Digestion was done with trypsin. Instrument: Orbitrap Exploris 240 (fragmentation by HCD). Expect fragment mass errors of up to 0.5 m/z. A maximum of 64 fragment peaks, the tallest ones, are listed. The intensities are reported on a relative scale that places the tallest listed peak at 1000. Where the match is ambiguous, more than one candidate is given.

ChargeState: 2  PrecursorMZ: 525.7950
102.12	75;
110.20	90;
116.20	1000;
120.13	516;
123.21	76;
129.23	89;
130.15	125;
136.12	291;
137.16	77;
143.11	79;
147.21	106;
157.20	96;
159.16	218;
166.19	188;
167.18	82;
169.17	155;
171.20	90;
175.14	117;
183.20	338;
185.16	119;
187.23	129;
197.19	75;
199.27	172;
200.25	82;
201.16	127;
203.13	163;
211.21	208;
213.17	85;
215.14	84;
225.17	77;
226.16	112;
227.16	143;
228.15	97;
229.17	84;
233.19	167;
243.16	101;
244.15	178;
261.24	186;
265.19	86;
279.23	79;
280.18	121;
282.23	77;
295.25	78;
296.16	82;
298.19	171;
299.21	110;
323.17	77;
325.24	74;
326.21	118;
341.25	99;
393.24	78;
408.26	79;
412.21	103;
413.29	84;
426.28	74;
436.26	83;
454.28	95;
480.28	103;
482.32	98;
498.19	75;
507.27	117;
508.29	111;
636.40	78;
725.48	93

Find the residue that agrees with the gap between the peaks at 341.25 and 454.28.
The distance between the peaks is 113.03, which fits the residue mass of leucine or isoleucine (L/I), 113.08.

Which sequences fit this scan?
ENPISLAPIP (prob. 99%)

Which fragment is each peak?
a1 (102.12); y1 (116.20); y2-H2O (211.21); b2-H2O (226.16); b2-NH3 (227.16); b2 (244.15); b3-H2O (323.17); y3 (326.21); b3 (341.25); a4 (426.28); b4-H2O (436.26); b4 (454.28); b6-H2O (636.40); b7 (725.48)

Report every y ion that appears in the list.
y1 and y3.

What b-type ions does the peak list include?
b2, b3, b4 and b7.

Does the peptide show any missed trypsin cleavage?
No missed sites.